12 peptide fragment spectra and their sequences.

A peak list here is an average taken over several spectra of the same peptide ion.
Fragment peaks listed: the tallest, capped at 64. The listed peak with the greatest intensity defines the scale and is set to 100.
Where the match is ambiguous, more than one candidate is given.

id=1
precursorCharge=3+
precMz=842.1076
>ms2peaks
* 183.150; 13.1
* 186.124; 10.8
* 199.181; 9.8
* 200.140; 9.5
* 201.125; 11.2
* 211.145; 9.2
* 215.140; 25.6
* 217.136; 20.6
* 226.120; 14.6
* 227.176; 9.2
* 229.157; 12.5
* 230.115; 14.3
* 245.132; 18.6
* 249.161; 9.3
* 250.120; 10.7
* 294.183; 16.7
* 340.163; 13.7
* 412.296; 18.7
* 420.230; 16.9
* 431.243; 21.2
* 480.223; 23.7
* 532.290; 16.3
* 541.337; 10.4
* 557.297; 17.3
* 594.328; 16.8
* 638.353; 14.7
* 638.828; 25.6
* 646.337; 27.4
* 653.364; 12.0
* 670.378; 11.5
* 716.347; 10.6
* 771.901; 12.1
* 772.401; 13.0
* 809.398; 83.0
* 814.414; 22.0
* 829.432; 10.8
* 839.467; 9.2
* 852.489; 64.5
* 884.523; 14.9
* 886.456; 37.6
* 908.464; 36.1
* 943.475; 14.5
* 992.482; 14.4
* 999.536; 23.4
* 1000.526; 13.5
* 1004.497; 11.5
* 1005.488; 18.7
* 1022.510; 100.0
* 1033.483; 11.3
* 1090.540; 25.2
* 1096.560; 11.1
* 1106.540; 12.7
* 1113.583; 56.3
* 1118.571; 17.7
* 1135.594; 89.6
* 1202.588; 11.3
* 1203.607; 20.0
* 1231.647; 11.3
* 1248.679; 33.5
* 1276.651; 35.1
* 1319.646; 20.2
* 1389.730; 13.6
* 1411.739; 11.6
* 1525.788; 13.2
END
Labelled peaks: y2 294.18, y3 431.24, y4 532.29, y5 646.34, y6 809.40, y7 908.46, y8 1022.51, y9 1135.59, y10 1248.68, y11 1411.74, y12 1525.79, b4 412.30, b5 541.34, b6 670.38, b8 886.46, b9 999.54, b10 1113.58, b10^2+ 557.30, b11 1276.65, b11^2+ 638.83, b12 1389.73, y8-18 1004.50, y8-17 1005.49, y9-17 1118.57, y10-17 1231.65, b10-17 1096.56, internal LL-28 199.18, internal LL 227.18, b9 iso1 1000.53
Candidate: AVKIEESEINYLLNVYNTHFK
How sure: 99%
Mods: none

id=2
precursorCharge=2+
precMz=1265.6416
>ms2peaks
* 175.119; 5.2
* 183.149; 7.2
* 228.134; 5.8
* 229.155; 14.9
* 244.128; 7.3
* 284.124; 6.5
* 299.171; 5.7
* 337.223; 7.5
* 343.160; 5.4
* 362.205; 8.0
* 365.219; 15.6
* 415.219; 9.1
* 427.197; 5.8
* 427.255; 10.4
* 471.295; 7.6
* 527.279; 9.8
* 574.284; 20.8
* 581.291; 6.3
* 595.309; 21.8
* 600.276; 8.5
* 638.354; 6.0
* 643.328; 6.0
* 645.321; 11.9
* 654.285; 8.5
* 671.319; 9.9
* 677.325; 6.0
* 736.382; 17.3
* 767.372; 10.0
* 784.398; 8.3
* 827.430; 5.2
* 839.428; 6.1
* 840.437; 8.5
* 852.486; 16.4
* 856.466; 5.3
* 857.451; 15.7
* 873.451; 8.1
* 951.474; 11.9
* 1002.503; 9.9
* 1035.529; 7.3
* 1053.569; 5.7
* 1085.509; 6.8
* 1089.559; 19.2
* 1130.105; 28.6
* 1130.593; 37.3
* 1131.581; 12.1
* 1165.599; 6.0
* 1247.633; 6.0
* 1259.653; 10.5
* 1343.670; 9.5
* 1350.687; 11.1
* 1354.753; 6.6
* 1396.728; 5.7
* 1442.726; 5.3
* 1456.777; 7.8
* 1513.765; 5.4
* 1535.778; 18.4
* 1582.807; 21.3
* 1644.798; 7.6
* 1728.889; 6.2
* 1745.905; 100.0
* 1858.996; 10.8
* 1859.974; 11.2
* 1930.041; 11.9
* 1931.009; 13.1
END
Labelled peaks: y1 175.12, y6 736.38, y8 951.47, y10 1165.60, y12 1350.69, y14 1535.78, y16 1745.91, y16^2+ 873.45, y17 1859.00, y18 1930.04, y16-17 1728.89, b6-18 654.29, b7-18 767.37, b10-17 1035.53, internal IGQ 299.17, y17 iso1 1859.97
Candidate: AWDN[Deamidated]IALPIGQGQTISQPYMVAR
How sure: 90%
Mods: deamidation on N4

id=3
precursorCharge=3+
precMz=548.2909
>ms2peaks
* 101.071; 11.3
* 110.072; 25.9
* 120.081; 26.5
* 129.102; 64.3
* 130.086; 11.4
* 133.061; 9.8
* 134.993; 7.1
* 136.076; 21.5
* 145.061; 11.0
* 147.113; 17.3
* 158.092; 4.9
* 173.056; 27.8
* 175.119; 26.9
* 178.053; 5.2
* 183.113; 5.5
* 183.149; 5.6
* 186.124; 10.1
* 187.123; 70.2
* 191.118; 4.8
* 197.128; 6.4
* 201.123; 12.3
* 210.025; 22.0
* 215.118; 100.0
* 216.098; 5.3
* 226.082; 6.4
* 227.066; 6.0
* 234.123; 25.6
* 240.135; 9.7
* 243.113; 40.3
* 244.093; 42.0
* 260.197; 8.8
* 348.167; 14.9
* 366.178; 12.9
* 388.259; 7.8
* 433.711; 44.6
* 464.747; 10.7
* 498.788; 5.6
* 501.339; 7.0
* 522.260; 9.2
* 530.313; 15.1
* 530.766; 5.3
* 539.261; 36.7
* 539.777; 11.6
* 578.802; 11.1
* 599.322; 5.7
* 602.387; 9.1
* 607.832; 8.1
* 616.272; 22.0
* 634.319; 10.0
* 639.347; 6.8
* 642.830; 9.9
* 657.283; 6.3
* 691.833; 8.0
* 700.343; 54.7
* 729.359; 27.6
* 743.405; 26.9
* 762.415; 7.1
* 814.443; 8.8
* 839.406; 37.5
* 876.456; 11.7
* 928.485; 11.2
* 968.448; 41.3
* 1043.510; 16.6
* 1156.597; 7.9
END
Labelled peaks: y1 147.11, y2 260.20, y3 388.26, y4 501.34, y5 602.39, y6 762.42, y7 876.46, y10^2+ 607.83, b2 173.06, b3 244.09, b7 639.35, y1-18 129.10, y1-17 130.09, y10-17^2+ 599.32, b3-18 226.08, a2 145.06, a3 216.10, imm Q 101.07
Candidate: DGAGKPIQNC[Carbamidomethyl]TIQLK
How sure: 99%
Mods: carbamidomethylation on C10

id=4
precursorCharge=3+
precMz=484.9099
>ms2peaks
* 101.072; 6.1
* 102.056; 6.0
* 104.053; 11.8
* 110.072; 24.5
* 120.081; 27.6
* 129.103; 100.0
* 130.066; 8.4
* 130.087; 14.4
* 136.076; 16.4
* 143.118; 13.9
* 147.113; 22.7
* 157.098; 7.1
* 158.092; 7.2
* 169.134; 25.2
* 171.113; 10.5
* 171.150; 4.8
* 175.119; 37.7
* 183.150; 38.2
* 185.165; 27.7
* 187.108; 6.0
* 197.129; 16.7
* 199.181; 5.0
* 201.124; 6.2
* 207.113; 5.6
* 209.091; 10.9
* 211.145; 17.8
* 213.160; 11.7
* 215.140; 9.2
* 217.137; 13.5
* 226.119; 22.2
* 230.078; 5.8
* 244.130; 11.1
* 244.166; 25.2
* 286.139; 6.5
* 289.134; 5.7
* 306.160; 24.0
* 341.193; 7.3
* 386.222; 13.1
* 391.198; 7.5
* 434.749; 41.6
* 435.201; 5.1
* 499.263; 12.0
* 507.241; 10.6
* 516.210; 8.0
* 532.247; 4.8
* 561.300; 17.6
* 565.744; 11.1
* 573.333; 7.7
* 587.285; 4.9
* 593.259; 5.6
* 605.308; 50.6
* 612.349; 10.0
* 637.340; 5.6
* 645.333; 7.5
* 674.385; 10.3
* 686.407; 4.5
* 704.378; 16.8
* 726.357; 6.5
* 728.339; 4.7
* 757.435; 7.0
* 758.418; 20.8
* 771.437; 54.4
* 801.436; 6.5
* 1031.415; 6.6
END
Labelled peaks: y1 175.12, y2 306.16, y3 435.20, y5 605.31, y6 704.38, b2 244.13, b3 391.20, y1-17 158.09, y2-17 289.13, b2-18 226.12, imm E 102.06, imm M 104.05, imm F 120.08
Candidate: DKFN[Deamidated]DKVVAEMR
How sure: 98%
Mods: deamidation on N4

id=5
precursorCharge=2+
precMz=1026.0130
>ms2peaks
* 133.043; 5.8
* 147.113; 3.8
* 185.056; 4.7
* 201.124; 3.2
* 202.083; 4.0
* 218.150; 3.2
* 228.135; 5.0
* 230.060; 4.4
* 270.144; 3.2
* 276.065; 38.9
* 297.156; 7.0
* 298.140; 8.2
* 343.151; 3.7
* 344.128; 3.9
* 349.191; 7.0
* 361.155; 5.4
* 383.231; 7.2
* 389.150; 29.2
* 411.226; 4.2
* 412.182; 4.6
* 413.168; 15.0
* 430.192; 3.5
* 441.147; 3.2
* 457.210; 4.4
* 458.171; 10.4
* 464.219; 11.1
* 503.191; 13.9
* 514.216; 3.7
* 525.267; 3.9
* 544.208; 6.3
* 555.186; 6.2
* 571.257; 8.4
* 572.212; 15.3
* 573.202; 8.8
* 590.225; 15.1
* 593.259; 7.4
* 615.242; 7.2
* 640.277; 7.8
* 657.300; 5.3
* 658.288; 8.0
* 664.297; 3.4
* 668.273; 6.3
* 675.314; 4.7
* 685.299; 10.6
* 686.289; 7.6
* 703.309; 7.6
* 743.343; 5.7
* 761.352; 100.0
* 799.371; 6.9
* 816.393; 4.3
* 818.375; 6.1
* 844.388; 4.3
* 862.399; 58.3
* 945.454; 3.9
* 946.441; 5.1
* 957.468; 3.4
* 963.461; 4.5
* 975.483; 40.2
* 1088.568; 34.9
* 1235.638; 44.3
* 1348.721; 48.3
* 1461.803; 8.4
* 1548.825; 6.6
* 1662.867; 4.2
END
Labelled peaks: y1 147.11, y2 218.15, y3 349.19, y4 464.22, y5 593.26, y6 664.30, y7 761.35, y8 862.40, y9 975.48, y10 1088.57, y11 1235.64, y12 1348.72, y13 1461.80, y14 1548.83, y15 1662.87, b2 276.07, b3 389.15, b4 503.19, b5 590.23, b6 703.31, b7 816.39, b8 963.46, y2-17 201.12, y7-18 743.34, y8-18 844.39, y9-18 957.47, b5-18 572.21, b5-17 573.20, b6-18 685.30, b6-17 686.29, b7-17 799.37, b8-18 945.45, b8-17 946.44, a1 133.04, a3 361.16, a6 675.31, internal NS 202.08, internal LN 228.14, internal TPA 270.14, internal PAE 298.14, internal LTPA 383.23, internal PAED 413.17, internal DLNS 430.19, internal PAEDM 544.21, internal PAEDMA 615.24
Candidate: C[Carbamidomethyl]DLNSILFLLTPAEDMAK
How sure: 99%
Mods: carbamidomethylation on C1

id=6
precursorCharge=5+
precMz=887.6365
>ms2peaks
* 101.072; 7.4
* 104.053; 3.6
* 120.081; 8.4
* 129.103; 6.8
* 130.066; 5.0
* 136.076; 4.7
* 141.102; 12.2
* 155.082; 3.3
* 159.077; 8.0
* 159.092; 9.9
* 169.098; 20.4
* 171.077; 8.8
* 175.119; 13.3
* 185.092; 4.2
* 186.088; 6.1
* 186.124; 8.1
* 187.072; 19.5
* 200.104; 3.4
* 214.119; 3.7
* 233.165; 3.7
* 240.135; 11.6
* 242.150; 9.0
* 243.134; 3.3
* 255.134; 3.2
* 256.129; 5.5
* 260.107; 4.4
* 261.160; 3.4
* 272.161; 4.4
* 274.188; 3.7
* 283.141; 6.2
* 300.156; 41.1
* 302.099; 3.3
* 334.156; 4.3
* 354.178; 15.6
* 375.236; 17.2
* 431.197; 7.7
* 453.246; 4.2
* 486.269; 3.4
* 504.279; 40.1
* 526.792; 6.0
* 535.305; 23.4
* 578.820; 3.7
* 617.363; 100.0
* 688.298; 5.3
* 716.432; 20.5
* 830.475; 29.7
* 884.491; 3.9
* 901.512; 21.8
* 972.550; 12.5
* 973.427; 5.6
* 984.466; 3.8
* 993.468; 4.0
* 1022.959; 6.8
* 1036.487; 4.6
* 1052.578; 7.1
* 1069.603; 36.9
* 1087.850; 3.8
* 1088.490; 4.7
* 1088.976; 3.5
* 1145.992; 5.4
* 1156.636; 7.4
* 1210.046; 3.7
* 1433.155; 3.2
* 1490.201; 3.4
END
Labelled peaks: y1 175.12, y2 274.19, y3 375.24, y4 504.28, y5 617.36, y6 716.43, y7 830.48, y8 901.51, y9 972.55, y10 1069.60, y10^2+ 535.31, y11 1156.64, y11^2+ 578.82, b2 187.07, b3 300.16, b4 431.20, b6 688.30, b16^2+ 973.43, b17^2+ 1022.96, b18^2+ 1088.49, b19^2+ 1145.99, b20^2+ 1210.05, b23^2+ 1433.16, b24^3+ 993.47, y4-18 486.27, y8-17 884.49, y10-17 1052.58, y10-17^2+ 526.79, a2 159.08, a3 272.16, internal PA-28 141.10, internal PA 169.10, internal SP 185.09, internal AN 186.09, internal NV-28 186.12, internal QA 200.10, internal NV 214.12, internal FI-28 233.17, internal PAA 240.14, internal LQ 242.15, internal LE 243.13, internal SPA 256.13, internal MQ 260.11, internal FI 261.16, internal WF 334.16, internal PAAN 354.18, internal PAANV 453.25, imm Q 101.07, imm M 104.05, imm F 120.08, imm Y 136.08, imm W 159.09, b18^2+ iso1 1088.98
Candidate: DALMQEYDDKWHQDGLVMDKWFILQATSPAANVLETVR
How sure: 99%
Mods: none

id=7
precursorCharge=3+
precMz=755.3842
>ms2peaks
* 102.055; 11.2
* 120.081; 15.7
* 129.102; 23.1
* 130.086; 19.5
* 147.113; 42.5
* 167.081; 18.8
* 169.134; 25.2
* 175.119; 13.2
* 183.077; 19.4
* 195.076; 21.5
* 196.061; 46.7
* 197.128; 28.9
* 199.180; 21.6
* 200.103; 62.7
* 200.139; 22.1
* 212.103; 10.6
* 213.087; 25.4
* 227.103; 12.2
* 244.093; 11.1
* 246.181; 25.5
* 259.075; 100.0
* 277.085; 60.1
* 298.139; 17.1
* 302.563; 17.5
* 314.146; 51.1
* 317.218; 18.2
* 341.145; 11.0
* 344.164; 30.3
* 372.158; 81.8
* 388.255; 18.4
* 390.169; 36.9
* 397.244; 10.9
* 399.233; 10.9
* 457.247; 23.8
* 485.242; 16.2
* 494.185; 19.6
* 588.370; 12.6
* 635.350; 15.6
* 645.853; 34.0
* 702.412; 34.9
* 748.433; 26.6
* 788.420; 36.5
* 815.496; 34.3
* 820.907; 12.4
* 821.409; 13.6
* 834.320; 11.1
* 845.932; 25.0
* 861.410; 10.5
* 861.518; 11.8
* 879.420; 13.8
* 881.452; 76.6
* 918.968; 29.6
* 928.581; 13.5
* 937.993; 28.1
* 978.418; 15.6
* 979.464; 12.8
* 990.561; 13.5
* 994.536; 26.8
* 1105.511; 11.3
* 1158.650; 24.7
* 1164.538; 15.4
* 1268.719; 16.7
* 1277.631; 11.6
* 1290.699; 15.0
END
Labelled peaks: y1 147.11, y9 979.46, y11 1164.54, y12 1277.63, y17^2+ 918.97, b2 200.10, y1-18 129.10, y1-17 130.09, b2-17 183.08, imm F 120.08
Candidate: AQN[Deamidated]IPVLSYLANHFASMTGTK
How sure: 90%
Mods: deamidation on N3

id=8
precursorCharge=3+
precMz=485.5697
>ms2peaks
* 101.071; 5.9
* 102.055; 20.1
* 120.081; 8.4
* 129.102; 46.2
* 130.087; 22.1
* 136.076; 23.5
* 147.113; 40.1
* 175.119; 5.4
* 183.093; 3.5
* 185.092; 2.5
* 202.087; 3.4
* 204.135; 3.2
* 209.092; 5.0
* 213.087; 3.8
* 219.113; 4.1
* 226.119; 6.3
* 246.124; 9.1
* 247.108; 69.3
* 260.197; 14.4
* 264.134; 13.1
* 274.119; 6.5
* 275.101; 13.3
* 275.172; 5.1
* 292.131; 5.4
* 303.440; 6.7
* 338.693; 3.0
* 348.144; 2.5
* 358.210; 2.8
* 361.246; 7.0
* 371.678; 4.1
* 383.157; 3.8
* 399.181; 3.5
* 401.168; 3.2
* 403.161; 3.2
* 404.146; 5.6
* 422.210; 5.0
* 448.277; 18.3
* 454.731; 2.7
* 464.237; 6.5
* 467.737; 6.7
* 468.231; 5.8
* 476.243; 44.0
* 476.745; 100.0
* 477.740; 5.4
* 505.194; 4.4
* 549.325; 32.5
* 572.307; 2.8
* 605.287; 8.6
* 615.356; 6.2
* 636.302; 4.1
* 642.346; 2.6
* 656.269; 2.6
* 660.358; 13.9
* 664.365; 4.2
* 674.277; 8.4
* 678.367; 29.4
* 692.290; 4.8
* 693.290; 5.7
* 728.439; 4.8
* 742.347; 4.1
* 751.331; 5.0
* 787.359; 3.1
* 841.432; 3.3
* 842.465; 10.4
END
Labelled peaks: y1 147.11, y2 204.14, y3 275.17, y4 422.21, y6 636.30, y7 751.33, y1-18 129.10, y1-17 130.09, y4-64 358.21, y6-64 572.31, b2-18 226.12, p-64^3+ 464.24, imm F 120.08
Candidate: DKNKAFDDVM[Oxidation]AGK
How sure: 90%
Mods: oxidation on M10

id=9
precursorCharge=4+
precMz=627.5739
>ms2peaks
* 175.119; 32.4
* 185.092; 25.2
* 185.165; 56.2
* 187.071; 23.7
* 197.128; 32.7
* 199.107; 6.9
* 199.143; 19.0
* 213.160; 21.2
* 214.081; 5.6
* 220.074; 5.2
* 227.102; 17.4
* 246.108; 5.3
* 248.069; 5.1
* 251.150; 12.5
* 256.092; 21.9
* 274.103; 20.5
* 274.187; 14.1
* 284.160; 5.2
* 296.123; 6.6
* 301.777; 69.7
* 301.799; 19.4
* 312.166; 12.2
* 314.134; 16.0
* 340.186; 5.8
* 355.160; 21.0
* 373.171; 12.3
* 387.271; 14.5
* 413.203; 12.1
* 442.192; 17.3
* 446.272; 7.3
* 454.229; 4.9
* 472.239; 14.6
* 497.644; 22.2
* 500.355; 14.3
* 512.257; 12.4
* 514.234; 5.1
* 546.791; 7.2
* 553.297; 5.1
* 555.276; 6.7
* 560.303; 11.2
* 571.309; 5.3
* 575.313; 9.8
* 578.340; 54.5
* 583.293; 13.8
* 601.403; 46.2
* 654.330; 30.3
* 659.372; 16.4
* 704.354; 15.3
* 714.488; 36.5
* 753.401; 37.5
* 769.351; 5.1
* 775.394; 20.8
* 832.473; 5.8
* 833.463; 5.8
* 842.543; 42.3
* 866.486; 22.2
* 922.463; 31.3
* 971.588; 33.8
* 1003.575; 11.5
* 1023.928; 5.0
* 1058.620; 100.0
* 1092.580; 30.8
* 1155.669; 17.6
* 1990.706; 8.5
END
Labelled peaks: y1 175.12, y4 512.26, y5 583.29, y6 654.33, y7 753.40, y8 866.49, y10 1092.58, y10^2+ 546.79, b2 187.07, b3 274.10, b4 373.17, b5 472.24, b6 571.31, b3-18 256.09, b4-18 355.16, b5-18 454.23, b6-18 553.30, a3 246.11, internal PEI 340.19
Candidate: DASVVVVSSAISADNPEIVAAHEAR
How sure: 99%
Mods: none

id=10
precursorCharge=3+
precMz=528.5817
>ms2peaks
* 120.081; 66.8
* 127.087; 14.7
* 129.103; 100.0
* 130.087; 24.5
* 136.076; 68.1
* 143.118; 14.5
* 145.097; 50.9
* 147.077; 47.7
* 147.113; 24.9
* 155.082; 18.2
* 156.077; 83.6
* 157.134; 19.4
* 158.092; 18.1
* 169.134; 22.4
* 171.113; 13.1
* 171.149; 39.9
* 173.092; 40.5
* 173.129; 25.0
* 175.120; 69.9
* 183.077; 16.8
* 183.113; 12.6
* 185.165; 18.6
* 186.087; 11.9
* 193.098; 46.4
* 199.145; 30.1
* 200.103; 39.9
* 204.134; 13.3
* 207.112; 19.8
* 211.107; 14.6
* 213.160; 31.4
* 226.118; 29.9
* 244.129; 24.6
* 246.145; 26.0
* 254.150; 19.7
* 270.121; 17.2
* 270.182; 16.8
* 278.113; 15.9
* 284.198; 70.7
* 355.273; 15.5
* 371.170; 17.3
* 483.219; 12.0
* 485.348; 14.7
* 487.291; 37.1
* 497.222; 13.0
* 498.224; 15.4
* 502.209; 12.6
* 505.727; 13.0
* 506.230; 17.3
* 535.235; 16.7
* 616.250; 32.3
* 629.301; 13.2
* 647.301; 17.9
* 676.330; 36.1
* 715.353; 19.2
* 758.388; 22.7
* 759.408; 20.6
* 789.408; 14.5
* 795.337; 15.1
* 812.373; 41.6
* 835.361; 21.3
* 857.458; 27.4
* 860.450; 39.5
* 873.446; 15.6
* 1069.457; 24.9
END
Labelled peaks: y1 156.08, y2 270.12, y3 371.17, y3^2+ 186.09, y4 502.21, y5 616.25, y7 812.37, y9 1069.46, y9^2+ 535.24, b2 173.09, b2-18 155.08, b3-18 254.15, a2 145.10
Candidate: ATVDKPC[Carbamidomethyl]PVNMTNH
How sure: 99%
Mods: carbamidomethylation on C7

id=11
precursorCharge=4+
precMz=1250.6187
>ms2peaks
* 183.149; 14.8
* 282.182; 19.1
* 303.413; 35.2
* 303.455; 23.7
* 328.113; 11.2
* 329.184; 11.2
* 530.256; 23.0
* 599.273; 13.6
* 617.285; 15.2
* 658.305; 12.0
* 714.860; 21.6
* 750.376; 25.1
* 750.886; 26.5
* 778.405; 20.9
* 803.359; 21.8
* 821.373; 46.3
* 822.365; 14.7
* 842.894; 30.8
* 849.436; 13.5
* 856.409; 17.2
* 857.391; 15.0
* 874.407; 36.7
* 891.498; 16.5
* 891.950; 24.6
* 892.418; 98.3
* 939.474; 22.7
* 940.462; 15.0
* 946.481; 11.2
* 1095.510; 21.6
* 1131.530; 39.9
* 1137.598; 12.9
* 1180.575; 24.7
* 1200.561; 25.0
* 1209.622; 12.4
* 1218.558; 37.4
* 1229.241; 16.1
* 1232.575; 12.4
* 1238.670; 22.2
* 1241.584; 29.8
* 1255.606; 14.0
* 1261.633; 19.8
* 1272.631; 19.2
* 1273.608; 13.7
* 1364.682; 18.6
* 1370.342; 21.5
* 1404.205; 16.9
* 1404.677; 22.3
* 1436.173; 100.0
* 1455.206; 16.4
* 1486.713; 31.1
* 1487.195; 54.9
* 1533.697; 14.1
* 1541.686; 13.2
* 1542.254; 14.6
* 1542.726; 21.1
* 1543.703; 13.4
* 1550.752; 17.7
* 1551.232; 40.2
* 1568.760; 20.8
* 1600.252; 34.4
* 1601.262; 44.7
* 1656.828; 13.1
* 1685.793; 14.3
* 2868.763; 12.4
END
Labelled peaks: y10 1200.56, y11^2+ 658.31, y15^2+ 842.89, y20^2+ 1095.51, y22^2+ 1180.58, y24^2+ 1272.63, y27^2+ 1436.17, y28^2+ 1486.71, y29^2+ 1550.75, y30^2+ 1600.25, y31^2+ 1656.83, b5 530.26, b6 617.29, b8 821.37, b9 892.42, b12 1131.53, b13 1218.56, y29-18^2+ 1541.69, y29-17^2+ 1542.25, b6-18 599.27, b8-18 803.36, b9-18 874.41, b17-18 1568.76, internal PLA 282.18, internal PDD 328.11, internal VQT 329.18, b8 iso1 822.37, y28^2+ iso1 1487.20, y29^2+ iso1 1551.23
Candidate: ATTQQSGFAPAASPLASTIVQTPDDAIVAGFTSIPSQGDNM[Oxidation]PAYHARPK
How sure: 90%
Mods: oxidation on M41

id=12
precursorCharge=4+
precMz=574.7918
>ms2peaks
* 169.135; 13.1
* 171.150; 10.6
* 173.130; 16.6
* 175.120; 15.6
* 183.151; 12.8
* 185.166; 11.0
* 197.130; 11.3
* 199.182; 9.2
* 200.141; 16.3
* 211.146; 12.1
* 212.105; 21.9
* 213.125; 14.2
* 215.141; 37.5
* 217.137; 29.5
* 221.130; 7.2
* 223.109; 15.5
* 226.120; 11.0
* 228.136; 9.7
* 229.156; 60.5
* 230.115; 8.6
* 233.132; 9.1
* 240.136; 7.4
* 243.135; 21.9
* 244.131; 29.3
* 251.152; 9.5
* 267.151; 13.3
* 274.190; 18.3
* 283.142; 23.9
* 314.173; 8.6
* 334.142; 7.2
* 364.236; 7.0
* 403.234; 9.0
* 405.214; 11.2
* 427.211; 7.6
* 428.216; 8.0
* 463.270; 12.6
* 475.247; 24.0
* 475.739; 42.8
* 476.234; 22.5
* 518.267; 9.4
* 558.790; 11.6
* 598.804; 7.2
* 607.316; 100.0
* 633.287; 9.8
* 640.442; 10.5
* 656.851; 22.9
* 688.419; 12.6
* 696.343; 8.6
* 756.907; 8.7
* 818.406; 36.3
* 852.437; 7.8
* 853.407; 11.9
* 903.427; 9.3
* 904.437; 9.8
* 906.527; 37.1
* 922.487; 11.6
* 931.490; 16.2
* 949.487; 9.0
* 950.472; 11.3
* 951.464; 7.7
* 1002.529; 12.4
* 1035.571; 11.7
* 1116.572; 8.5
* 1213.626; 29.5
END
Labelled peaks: y1 175.12, y2 274.19, y3 403.23, y5 633.29, y7 818.41, y8 931.49, y9 1002.53, y10 1116.57, y10^2+ 558.79, y11 1213.63, y11^2+ 607.32, y11^3+ 405.21, y12^2+ 656.85, y14^2+ 756.91, y11-17^2+ 598.80, internal PNA 283.14
Candidate: DGISYTFSIVPNALGKDDEVR
How sure: 99%
Mods: none

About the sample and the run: Organism of origin: Escherichia coli. Spectra were acquired by HCD fragmentation.